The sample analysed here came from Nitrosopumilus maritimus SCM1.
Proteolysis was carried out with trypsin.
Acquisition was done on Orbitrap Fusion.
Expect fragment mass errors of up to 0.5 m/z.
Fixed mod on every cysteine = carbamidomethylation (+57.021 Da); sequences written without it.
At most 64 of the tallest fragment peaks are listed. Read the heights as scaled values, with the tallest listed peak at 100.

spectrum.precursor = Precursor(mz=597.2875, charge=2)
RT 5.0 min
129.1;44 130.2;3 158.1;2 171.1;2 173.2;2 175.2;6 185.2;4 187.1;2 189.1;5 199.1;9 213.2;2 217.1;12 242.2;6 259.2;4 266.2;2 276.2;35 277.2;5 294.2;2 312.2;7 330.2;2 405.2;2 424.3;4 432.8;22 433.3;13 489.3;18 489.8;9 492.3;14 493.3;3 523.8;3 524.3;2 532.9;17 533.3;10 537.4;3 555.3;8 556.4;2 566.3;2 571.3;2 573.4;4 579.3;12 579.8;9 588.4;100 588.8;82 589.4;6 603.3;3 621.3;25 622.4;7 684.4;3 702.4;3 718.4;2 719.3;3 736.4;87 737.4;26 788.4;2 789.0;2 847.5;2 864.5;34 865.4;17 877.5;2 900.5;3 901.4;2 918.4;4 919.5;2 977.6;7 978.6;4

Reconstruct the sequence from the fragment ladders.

The precursor is at m/z 597.2875, its charge is 2+, and its neutral mass is 1192.560 Da.

y fragments, read from the C-terminus, starting with one water and one proton (19.018):
y1 175.2: +156.2 = R
y2 276.2: +101.0 = T
y3 405.2: +129.0 = E
y4 492.3: +87.1 = S
y5 621.3: +129.0 = E
y6 736.4: +115.1 = D
y7 864.5: +128.1 = K/Q
y8 977.6: +113.1 = L/I
The last y ion falls 216.0 short of MH+, which corresponds to perhaps D + T, or E + S (order unknown)

We read the b series from the N-terminus, starting from a proton (1.007):
b2 217.1: +216.1 = perhaps D + T, or E + S (order unknown)
b3 330.2: +113.1 = L/I
b5 573.4: +243.2 = perhaps D + K/Q, or E + N, or G + W, or R + S (order unknown)
b6 702.4: +129.0 = E
b8 918.4: +216.0 = perhaps D + T, or E + S (order unknown)
Remaining mass between the last b ion and MH+ - H2O: 257.2 = perhaps A + W, or C(+57.02) + P, or E + K/Q, or R + T (order unknown)

That gives <gap 216.1>L(K/Q)DESETR; these steps do not settle the rest. Mass does not tell L from I, so L stands for either.

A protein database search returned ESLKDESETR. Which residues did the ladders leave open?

Gap 216.1 -> ES (216.075)
The whole peptide comes to 1192.557 Da, against 1192.560 measured.

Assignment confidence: high
Interpreted peaks: y1 = 175.2 | y2 = 276.2 | y3 = 405.2 | y4 = 492.3 | y5 = 621.3 | y6 = 736.4 | y7 = 864.5 | y7²⁺ = 432.8 | y8 = 977.6 | y8²⁺ = 489.3 | y9²⁺ = 532.9 | b2 = 217.1 | b3 = 330.2 | b5 = 573.4 | b6 = 702.4 | b8 = 918.4 | y1-NH3 = 158.1 | y2-NH3 = 259.2 | y5-H2O = 603.3 | y6-H2O = 718.4 | y6-NH3 = 719.3 | b2-H2O = 199.1 | b3-H2O = 312.2 | b5-H2O = 555.3 | b6-H2O = 684.4 | b8-H2O = 900.5 | a2 = 189.1 | p-H2O²⁺ = 588.4 | y4+i = 493.3 | y5+i = 622.4 | y6+i = 737.4 | y7+i = 865.4 | b8+i = 919.5 | y8+i = 978.6